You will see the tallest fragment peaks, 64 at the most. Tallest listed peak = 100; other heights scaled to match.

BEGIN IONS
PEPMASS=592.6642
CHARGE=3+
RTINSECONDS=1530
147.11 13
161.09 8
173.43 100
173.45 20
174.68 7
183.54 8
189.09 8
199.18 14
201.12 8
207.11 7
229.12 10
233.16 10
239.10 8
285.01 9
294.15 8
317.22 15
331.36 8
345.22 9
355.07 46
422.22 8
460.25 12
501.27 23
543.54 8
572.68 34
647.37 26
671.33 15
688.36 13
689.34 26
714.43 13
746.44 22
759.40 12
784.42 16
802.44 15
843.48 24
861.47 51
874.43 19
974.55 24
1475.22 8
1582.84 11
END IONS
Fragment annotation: {"y1": 147.11, "a2": 161.09, "b2": 189.09, "y3": 317.22, "y6": 647.37, "b7-H2O": 671.33, "b7": 689.34, "y7": 746.44, "b8-H2O": 784.42, "b8": 802.44, "y8": 861.47, "y9": 974.55}
Best candidate: STKDVGTIIDVSKDGIK - 99%
Molecular formula: C76H134N20O28
Calculated monoisotopic mass: 1774.9676 Da
Precursor error: +1.8 ppm
Explained intensity: 34%
Backbone bonds with an ion: 8 of 16
Protein: Methionyl-tRNA formyltransferase (fmt, Q182S2)
Organism: Clostridioides difficile
Order not shown by the fragments: S1-T2, K3-T7, S12-D14, G15-I16

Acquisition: Species sampled: Clostridioides difficile 630. RNA-binding proteins of Clostridium difficile strain 630 were captured from cell lysate with biotinylated bait RNAs on streptavidin beads and identified by mass spectrometry. The sample: strain: 630; material: cell lysate; extract: RNA-bait pull-down eluate (streptavidin beads). Protease used: trypsin. The fragmentation method was HCD, and the measurements were made on Orbitrap Fusion.